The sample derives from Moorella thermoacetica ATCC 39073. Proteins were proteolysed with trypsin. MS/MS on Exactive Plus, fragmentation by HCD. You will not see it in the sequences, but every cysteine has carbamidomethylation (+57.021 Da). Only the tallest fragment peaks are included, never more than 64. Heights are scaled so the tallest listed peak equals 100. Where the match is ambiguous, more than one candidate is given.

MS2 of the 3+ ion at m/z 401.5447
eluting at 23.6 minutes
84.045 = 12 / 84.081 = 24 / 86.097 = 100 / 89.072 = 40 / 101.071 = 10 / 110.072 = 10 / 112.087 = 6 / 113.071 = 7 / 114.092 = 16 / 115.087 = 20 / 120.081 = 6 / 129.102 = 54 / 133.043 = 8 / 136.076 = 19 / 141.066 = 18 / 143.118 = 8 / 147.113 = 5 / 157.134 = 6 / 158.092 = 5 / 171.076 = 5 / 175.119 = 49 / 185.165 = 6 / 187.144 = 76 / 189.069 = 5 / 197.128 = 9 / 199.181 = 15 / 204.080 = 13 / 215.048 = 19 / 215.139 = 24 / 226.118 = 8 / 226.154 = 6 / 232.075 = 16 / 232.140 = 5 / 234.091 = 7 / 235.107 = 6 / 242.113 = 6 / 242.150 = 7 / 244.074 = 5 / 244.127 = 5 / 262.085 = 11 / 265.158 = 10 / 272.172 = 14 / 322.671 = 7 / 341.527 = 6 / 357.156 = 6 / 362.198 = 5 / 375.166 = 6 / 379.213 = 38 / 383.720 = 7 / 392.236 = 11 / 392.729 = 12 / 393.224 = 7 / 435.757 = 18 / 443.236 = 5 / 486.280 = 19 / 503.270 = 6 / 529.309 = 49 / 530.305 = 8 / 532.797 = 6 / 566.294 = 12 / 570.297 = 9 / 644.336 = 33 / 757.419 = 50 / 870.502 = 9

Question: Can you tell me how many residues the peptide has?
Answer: It has 10 residues.

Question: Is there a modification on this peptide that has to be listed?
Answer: No reportable modification.

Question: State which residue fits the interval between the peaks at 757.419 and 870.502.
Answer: Delta = 113.083; match: leucine or isoleucine (L/I) (residue mass 113.084).

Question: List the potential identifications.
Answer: ACTILDKPER
Est. probability: 99%

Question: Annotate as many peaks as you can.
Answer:
84.045 immonium E-H2O
84.081 immonium K-NH3
86.097 immonium L/I
112.087 immonium R-NH3
133.043 immonium C(cam)
158.092 y1-NH3
175.119 y1
187.144 internal TI-CO
197.128 internal TI-H2O
204.080 a2
215.139 internal TI
226.154 internal KP
232.075 b2
234.091 internal CT-CO
244.074 internal CT-H2O
244.127 internal DK
262.085 internal CT
265.158 y4^2
322.671 y5^2
357.156 internal CTI-H2O
375.166 internal CTI
379.213 y6^2
435.757 y7^2
486.280 y8^2
529.309 y4
566.294 y9^2
644.336 y5
757.419 y6
870.502 y7

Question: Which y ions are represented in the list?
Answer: y1, y4, y5, y6, y7, y8 and y9.

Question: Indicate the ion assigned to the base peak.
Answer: Peak m/z 86.097 -> immonium L/I: the immonium ion of leucine or isoleucine.

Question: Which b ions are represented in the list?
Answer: b2.

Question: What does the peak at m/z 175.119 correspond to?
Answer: m/z 175.119, ion y1, the last residue (R), charge 1+.